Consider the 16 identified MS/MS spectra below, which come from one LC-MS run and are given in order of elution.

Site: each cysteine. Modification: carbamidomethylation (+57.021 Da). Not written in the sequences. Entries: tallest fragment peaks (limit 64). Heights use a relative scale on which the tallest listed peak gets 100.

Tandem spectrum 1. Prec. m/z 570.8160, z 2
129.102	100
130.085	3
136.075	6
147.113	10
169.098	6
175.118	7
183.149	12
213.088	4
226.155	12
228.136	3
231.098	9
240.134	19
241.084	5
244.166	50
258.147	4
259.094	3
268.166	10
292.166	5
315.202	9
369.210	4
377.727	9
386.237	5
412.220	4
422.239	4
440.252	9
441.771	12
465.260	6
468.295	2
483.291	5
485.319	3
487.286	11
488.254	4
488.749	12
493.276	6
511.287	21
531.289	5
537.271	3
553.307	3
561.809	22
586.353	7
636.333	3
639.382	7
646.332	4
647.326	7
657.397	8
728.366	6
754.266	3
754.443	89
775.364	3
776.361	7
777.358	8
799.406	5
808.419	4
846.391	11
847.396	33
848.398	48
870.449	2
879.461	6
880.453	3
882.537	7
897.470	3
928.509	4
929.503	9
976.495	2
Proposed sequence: EEKPAVTAAPK - 99%
Ion assignments: 129.102 y1-18 | 130.085 y1-17 | 147.113 y1 | 169.098 internal-PA | 226.155 y2-18 | 231.098 a2 | 240.134 internal-AAP | 241.084 b2-18 | 244.166 y2 | 258.147 internal-EK | 259.094 b2 | 268.166 internal-PAV | 315.202 y3 | 369.210 y4-17 | 377.727 y8^2+ | 386.237 y4 | 440.252 internal-PAVTA | 441.771 y9^2+ | 487.286 y5 | 488.749 b10-18^2+ | 511.287 internal-PAVTAA | 537.271 b5-18 | 561.809 parent-18^2+ | 586.353 y6 | 636.333 b6-18 | 639.382 y7-18 | 657.397 y7 | 754.443 y8 | 808.419 b8-18 | 879.461 b9-18 | 880.453 b9-17 | 882.537 y9 | 897.470 b9 | 976.495 b10-18

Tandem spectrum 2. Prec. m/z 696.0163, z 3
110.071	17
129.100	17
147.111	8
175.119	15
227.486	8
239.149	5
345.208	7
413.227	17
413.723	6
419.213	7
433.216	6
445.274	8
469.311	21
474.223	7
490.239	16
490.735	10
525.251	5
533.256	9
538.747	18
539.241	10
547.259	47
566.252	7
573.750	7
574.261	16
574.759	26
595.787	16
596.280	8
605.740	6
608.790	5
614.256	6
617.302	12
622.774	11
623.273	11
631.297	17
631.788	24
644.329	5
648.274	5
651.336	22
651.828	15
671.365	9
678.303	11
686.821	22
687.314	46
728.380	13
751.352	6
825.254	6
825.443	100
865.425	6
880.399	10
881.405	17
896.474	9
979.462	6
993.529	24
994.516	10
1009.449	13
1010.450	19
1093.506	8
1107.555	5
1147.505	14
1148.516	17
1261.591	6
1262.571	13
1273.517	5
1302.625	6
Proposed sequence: KQQQQSHNNPAPGPEGQLK - 99%
Ion assignments: 110.071 immonium H | 129.100 y1-18 | 147.111 y1 | 239.149 b2-18 | 413.227 y8^2+ | 433.216 b7^2+ | 445.274 y4 | 490.239 b8^2+ | 538.747 b9-17^2+ | 547.259 b9^2+ | 566.252 internal-PGPEGQ | 595.787 b10^2+ | 631.297 b11^2+ | 671.365 y6 | 728.380 b6 | 825.443 y8 | 865.425 b7 | 896.474 y9 | 979.462 b8 | 993.529 y10 | 1093.506 b9 | 1107.555 y11 | 1261.591 b11

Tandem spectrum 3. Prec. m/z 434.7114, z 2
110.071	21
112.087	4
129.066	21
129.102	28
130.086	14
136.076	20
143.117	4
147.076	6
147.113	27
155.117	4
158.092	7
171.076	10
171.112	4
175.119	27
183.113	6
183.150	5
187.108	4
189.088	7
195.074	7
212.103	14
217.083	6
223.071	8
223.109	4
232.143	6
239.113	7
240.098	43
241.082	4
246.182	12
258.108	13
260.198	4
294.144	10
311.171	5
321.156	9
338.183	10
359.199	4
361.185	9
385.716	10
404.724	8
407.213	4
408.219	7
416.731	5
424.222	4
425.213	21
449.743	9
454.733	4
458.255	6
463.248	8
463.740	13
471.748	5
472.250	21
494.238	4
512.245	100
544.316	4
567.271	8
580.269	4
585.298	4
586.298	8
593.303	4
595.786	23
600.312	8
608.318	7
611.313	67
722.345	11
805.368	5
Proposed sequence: EQVSSYR - 99%
Ion assignments: 112.087 immonium R-17 | 136.076 immonium Y | 158.092 y1-17 | 175.119 y1 | 187.108 internal-VS | 240.098 b2-18 | 241.082 b2-17 | 258.108 b2 | 321.156 y2-17 | 338.183 y2 | 361.185 y6-18^2+ | 425.213 y3 | 494.238 y4-18 | 512.245 y4 | 593.303 y5-18 | 611.313 y5 | 722.345 y6-17

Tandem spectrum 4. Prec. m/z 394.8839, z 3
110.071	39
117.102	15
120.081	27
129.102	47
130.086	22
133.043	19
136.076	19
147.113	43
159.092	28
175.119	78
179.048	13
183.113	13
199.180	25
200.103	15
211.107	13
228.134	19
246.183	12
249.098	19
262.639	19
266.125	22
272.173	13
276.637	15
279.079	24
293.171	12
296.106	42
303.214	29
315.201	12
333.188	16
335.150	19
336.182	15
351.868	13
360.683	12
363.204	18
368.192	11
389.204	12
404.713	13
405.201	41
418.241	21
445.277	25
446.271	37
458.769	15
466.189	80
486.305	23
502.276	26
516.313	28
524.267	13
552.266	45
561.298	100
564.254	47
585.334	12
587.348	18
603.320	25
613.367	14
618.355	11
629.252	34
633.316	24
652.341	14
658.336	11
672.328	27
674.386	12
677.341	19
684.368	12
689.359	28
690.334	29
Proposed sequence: EHRFPAAQVK - 99%
Ion assignments: 110.071 immonium H | 120.081 immonium F | 129.102 y1-18 | 130.086 y1-17 | 147.113 y1 | 246.183 y2 | 249.098 b2-18 | 276.637 b4-18^2+ | 351.868 y9^3+ | 360.683 b6-18^2+ | 368.192 internal-PAAQ | 389.204 parent-17^3+ | 405.201 b7^2+ | 445.277 y4 | 458.769 y8^2+ | 516.313 y5 | 552.266 b4-18 | 613.367 y6

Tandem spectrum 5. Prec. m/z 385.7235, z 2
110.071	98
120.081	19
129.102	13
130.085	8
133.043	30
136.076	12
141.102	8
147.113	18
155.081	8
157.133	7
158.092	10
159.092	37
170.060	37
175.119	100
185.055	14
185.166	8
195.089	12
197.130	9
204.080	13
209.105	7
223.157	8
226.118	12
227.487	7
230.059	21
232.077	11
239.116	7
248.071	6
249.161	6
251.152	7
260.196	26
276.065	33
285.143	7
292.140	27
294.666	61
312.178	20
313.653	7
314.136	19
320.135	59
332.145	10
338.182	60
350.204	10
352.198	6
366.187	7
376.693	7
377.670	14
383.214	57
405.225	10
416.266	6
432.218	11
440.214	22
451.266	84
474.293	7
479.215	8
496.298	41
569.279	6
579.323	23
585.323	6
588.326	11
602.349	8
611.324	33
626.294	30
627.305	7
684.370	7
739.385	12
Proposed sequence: APQVDIK - 90%
Ion assignments: 129.102 y1-18 | 130.085 y1-17 | 141.102 a2 | 147.113 y1 | 260.196 y2 | 350.204 y6^2+ | 474.293 y4 | 585.323 y5-17 | 602.349 y5

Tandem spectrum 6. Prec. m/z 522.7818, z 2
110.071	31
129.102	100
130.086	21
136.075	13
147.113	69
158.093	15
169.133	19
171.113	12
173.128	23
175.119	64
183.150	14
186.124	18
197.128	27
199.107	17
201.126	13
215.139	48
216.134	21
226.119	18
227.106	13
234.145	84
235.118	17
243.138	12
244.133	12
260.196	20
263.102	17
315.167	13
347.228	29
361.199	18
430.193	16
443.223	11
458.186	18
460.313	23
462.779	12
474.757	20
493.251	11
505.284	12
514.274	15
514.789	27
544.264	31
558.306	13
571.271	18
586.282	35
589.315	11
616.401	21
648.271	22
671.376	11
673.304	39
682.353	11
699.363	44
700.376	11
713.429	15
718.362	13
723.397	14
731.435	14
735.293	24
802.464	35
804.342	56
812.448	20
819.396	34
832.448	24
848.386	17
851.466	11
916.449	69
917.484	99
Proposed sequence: KPTEVEWR - 90%
Ion assignments: 158.093 y1-17 | 175.119 y1 | 361.199 y2 | 514.274 parent-17^2+ | 589.315 y4 | 718.362 y5 | 819.396 y6 | 916.449 y7

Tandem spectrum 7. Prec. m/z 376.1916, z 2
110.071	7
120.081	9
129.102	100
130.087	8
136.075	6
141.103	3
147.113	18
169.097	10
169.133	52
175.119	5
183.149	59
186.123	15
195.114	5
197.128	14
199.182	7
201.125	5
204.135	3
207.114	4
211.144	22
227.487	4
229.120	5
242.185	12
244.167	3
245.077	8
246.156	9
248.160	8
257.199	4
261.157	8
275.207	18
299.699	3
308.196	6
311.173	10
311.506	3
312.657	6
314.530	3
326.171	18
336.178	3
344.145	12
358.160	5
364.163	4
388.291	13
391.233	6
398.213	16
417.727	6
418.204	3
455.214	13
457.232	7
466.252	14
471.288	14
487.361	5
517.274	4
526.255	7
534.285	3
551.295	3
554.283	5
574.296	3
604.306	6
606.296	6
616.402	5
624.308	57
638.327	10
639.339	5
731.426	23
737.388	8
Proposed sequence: FSVGDAR - 90%
Ion assignments: 120.081 immonium F | 175.119 y1 | 207.114 a2 | 246.156 y2 | 418.204 y4 | 517.274 y5 | 604.306 y6
Further peaks fit a co-eluting peptide: GKPLDEVLKK, 3+, precursor 376.23. Ions: 147.113 y1 | 186.123 b2 | 275.207 y2 | 388.291 y3 | 487.361 y4 | 616.402 y5 | 731.426 y6

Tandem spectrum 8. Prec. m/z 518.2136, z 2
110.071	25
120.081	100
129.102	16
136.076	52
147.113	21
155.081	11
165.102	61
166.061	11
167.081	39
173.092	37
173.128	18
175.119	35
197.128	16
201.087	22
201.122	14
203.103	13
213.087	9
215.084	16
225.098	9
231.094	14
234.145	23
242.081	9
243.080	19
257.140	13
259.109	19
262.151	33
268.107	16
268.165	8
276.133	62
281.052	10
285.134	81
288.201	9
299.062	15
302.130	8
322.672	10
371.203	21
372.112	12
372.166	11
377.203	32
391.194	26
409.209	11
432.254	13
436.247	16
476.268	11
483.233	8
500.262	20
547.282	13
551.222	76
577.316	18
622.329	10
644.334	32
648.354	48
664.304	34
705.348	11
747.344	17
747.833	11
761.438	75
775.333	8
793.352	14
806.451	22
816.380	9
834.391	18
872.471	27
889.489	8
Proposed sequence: (pyro)-QMELCESR - 99%
Ion assignments: 175.119 y1 | 215.084 a2 | 243.080 b2 | 262.151 y2 | 391.194 y3 | 551.222 y4 | 664.304 y5 | 775.333 y6-18 | 793.352 y6

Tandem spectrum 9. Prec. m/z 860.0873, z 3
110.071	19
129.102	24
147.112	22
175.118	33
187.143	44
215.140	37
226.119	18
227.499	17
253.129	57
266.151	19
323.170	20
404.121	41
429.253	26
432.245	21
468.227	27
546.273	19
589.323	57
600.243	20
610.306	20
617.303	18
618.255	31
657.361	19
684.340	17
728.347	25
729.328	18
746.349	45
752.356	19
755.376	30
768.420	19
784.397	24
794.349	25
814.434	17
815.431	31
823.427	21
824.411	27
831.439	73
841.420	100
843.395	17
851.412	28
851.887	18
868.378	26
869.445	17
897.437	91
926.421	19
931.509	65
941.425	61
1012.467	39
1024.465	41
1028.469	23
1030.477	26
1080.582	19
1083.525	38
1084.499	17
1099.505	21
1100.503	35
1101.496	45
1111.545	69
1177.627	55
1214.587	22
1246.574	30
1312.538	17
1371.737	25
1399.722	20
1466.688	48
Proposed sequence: IRGPEESQPPQLYAAGEGEEPAPR - 90%
Ion assignments: 175.118 y1 | 266.151 internal-PAP | 323.170 internal-QPP | 546.273 b10^2+ | 610.306 b11^2+ | 752.356 b7-17 | 755.376 y7 | 841.420 y16^2+ | 869.445 a8 | 897.437 b8 | 941.425 y9 | 1012.467 y10 | 1083.525 y11 | 1246.574 y12

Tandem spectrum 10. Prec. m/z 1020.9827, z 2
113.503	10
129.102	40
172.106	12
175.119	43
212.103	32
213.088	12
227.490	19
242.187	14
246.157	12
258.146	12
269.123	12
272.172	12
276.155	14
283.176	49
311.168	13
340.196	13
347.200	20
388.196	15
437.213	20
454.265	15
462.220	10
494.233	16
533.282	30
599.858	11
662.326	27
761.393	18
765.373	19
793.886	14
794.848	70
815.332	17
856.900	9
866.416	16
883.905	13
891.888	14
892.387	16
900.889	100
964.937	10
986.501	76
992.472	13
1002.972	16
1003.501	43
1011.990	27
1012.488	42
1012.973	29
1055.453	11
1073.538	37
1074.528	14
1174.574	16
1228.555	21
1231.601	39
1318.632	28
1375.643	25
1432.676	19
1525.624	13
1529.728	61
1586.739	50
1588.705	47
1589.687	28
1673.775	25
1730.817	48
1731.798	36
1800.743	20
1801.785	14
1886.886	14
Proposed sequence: GPGVGSGPGGSGTSPQVEWTAR - 99%
Ion assignments: 175.119 y1 | 212.103 b3 | 246.157 y2 | 269.123 internal-GPGG | 283.176 a4 | 311.168 b4 | 347.200 y3 | 437.213 b6-18 | 494.233 b7-18 | 533.282 y4 | 662.326 y5 | 761.393 y6 | 765.373 y15^2+ | 793.886 y16^2+ | 856.900 y18-18^2+ | 986.501 y8 | 992.472 y21^2+ | 1011.990 parent-18^2+ | 1012.488 parent-17^2+ | 1073.538 y9 | 1174.574 y10 | 1231.601 y11 | 1318.632 y12 | 1375.643 y13 | 1432.676 y14 | 1529.728 y15 | 1586.739 y16 | 1673.775 y17 | 1730.817 y18 | 1886.886 y20

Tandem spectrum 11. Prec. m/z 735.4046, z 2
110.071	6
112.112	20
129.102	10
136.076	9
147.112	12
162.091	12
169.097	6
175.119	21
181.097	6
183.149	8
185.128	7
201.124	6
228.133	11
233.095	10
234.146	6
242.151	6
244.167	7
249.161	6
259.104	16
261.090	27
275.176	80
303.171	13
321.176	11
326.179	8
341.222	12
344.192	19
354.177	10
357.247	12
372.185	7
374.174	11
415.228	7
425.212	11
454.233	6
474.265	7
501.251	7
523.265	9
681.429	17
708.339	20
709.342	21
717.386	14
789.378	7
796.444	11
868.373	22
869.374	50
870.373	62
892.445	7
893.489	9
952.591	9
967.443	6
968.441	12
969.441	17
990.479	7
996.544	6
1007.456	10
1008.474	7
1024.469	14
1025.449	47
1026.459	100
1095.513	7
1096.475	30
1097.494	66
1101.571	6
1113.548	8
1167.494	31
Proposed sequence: MEIATKDPLNPIK - 90%
Ion assignments: 129.102 y1-18 | 147.112 y1 | 233.095 a2 | 261.090 b2 | 341.222 y6^2+ | 357.247 y3 | 374.174 b3 | 681.429 y6 | 789.378 b7 | 796.444 y7 | 1113.548 b10

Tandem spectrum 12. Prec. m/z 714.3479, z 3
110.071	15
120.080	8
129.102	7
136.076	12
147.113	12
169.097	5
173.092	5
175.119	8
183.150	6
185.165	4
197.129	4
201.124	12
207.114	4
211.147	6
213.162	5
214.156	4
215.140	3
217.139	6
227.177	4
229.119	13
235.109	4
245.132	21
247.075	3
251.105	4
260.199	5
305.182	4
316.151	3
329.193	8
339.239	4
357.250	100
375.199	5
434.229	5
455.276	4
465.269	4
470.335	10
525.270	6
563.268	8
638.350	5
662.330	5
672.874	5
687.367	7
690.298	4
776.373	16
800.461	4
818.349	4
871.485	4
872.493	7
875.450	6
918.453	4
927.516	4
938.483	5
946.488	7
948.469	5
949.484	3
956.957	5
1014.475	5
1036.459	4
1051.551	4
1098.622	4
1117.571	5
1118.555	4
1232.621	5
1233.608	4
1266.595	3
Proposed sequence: IDSIEDHVNTAAVNVEEGTK - 99%
Ion assignments: 110.071 immonium H | 129.102 y1-18 | 147.113 y1 | 201.124 a2 | 229.119 b2 | 305.182 y3 | 316.151 b3 | 434.229 y4 | 563.268 y5 | 662.330 y6 | 776.373 y7 | 875.450 y8 | 946.488 y9 | 948.469 y18-17^2+ | 956.957 y18^2+ | 1014.475 y19^2+ | 1118.555 y11 | 1232.621 y12 | 1266.595 b12

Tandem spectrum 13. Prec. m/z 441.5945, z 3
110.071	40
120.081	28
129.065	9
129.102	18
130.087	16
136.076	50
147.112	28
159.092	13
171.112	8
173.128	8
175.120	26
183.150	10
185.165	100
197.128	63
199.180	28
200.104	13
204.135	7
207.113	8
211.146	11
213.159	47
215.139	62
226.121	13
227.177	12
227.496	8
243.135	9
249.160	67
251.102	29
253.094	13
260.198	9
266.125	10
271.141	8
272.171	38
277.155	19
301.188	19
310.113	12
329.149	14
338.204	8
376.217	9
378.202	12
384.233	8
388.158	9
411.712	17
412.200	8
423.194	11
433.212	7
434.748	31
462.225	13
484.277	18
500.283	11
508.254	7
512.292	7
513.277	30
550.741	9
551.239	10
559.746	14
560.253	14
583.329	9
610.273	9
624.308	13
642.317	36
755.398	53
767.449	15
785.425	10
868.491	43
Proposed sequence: EILVLLEHQTK - 99%
Ion assignments: 110.071 immonium H | 129.102 y1-18 | 130.087 y1-17 | 147.112 y1 | 215.139 a2 | 243.135 b2 | 338.204 b3-18 | 376.217 y3 | 378.202 y6^2+ | 434.748 y7^2+ | 484.277 y8^2+ | 513.277 y4 | 624.308 y5-18 | 642.317 y5 | 755.398 y6 | 868.491 y7

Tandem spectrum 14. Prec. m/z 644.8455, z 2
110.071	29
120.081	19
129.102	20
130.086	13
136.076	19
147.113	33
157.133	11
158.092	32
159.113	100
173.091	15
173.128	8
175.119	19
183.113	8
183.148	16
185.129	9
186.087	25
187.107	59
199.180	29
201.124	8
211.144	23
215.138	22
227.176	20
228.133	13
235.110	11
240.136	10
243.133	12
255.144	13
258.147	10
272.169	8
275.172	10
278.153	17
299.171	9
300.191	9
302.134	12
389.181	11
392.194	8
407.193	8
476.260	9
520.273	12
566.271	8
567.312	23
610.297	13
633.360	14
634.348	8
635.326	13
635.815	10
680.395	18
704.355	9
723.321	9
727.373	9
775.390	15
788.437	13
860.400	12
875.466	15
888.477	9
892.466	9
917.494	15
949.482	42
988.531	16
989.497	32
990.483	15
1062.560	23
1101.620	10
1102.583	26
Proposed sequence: SVLNNQLLEMK - 99%
Ion assignments: 129.102 y1-18 | 130.086 y1-17 | 147.113 y1 | 159.113 a2 | 187.107 b2 | 278.153 y2 | 300.191 b3 | 389.181 y3-18 | 407.193 y3 | 520.273 y4 | 633.360 y5 | 875.466 y7 | 989.497 y8 | 1102.583 y9

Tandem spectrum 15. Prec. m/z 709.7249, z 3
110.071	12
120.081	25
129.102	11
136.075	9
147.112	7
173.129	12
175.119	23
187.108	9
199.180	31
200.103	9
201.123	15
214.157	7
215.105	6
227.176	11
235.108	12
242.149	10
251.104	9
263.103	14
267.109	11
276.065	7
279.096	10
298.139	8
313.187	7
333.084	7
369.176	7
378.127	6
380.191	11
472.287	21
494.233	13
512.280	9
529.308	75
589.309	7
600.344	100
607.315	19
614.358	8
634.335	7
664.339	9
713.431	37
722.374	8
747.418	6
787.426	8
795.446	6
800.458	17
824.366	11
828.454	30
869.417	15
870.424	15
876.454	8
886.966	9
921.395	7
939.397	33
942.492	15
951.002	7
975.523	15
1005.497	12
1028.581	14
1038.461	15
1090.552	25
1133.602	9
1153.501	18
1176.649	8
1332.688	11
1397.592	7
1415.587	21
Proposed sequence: LLQAQLQAQKEELQSLMR - 99%
Ion assignments: 175.119 y1 | 199.180 a2 | 227.176 b2 | 634.335 y5 | 722.374 y12-17^2+ | 747.418 y6 | 787.426 y13^2+ | 876.454 y7 | 886.966 y15^2+ | 942.492 y16-17^2+ | 951.002 y16^2+ | 1005.497 y8 | 1133.602 y9 | 1332.688 y11
Further peaks fit a co-eluting peptide: EHINLGCDVDFDIAGPSIR, 3+, precursor 710.01. Ions: 267.109 b2 | 380.191 b3 | 472.287 y4 | 494.233 b4 | 529.308 y5 | 600.344 y6 | 664.339 b6 | 713.431 y7 | 828.454 y8 | 939.397 b8 | 975.523 y9 | 1038.461 b9 | 1090.552 y10 | 1153.501 b10 | 1415.587 b12

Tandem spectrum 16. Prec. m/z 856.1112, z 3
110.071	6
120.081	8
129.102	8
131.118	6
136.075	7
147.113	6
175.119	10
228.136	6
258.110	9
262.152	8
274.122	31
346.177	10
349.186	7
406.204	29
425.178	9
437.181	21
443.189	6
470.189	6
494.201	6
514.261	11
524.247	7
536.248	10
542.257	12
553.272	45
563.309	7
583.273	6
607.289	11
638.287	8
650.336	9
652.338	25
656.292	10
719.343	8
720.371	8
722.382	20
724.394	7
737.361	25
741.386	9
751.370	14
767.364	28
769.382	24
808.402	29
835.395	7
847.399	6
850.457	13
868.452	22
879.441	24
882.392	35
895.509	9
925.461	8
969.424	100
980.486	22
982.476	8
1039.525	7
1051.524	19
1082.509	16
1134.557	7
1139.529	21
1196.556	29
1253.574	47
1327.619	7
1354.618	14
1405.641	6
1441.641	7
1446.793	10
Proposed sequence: NPEELIWHTPEGISIKPLYSSR - 90%
Ion assignments: 110.071 immonium H | 136.075 immonium Y | 175.119 y1 | 262.152 y2 | 349.186 y3 | 470.189 b4 | 583.273 b5 | 722.382 y6 | 1446.793 y13

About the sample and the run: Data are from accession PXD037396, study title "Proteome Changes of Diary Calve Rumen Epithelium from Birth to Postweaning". Sample source (organism): Bos taurus. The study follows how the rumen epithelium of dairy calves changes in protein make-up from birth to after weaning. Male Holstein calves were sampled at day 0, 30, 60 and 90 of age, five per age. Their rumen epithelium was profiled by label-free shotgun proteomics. Sample details: strain: Holstein; material: rumen epithelium. Digest: trypsin. The measurements used Q Exactive HF as the mass spectrometer and HCD for fragmentation.